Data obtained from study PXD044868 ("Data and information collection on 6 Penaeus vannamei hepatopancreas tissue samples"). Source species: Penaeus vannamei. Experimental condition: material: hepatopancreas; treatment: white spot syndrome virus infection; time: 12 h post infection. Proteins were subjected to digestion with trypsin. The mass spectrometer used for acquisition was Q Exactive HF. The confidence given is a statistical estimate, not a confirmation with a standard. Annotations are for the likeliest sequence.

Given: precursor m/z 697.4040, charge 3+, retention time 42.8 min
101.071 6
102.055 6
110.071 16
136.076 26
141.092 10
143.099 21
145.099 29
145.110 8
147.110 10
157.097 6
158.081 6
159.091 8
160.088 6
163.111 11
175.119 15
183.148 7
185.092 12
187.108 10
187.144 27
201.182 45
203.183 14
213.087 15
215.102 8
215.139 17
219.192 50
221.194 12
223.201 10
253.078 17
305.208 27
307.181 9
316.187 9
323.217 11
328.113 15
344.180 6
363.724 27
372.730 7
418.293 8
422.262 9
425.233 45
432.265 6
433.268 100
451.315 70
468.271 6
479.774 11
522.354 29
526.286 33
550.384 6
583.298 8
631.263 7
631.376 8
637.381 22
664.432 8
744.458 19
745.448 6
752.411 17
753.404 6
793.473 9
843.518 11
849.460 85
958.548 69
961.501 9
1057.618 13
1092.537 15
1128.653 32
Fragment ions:
y1+ +K[+304.2054]: 451.32
y2+ +A: 522.35
y3+ +D: 637.38
y4+ +D: 752.41
y5+ +P: 849.46
y5++: 425.23
b1+ +[+304.2054]-Q: 433.27
b3+ +PT: 631.38
b4+ +L: 744.46
b5+ +V: 843.52
b6+ +D: 958.55
b7+ +V: 1057.62
b8+ +A: 1128.65
internal-PD-CO: 185.09
internal-VD-CO: 187.11
internal-TL-CO: 187.14
internal-PD: 213.09
internal-VD: 215.10
internal-TL: 215.14
internal-PDD: 328.11
internal-PTLVD: 526.29
imm. Q: 101.07
ID: [+304.2054]-QPTLVDVAIPDDAK[+304.2054] 99%
Mods: an iTRAQ 8-plex tag on the N-terminus and an iTRAQ 8-plex tag on K14
Elemental formula: C79[13C]14H156N22[15N]2O29
Share of listed intensity explained: 55%
Backbone bonds with an ion: 12 of 13
Protein match: protein-serine/threonine phosphatase (C7M84_019507, A0A3R7LTQ4)
Position in protein: 33-46
Order taken from the database: P2-T3